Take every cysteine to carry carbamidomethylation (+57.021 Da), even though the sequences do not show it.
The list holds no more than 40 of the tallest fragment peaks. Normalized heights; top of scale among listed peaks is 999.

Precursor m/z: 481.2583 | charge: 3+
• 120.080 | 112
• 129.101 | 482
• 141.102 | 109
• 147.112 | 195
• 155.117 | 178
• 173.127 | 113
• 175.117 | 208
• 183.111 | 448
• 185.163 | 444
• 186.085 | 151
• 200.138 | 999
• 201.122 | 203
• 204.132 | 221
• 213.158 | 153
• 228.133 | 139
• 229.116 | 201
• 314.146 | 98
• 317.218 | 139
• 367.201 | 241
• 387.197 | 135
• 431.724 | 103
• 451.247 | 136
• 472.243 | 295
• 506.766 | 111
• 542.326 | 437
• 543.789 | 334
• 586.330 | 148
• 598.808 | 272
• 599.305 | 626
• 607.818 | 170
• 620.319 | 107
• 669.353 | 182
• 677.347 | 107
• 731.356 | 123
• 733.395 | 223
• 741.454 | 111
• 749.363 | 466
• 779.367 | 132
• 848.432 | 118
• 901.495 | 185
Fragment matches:
* 129.101 = y1-18
* 147.112 = y1
* 186.085 = internal-QG
* 200.138 = a2
* 204.132 = y2
* 228.133 = b2
* 314.146 = internal-QGQ
* 317.218 = y3
* 451.247 = y8^2
* 506.766 = y9-17^2
* 542.326 = y5
* 543.789 = y10^2
* 599.305 = y11-17^2
* 607.818 = y11^2
* 741.454 = y7
* 901.495 = y8
Possible identities: {"NLQGQCAKPQLGK": "confident, 99%"}
Elemental formula: C60H104N20O19S
Calculated monoisotopic mass: 1440.7507 Da

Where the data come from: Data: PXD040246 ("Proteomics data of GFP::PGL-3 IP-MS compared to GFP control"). In terms of species, the sample is from Caenorhabditis elegans. Embryo extracts incubated with GFP-Trap beads, washed, boiled in SDS buffer, SDS-PAGE and in-gel digestion; nanoLC (C18, 73-min gradient) on Orbitrap Exploris 480 with FAIMS Pro (CV -45/-65), DDA, label-free quantification. The sample: material: embryos; treatment: heat stress (26 °C); extract: GFP-Trap immunoprecipitation. Digest: trypsin. MS2 spectra: HCD, acquired on Orbitrap Exploris 480.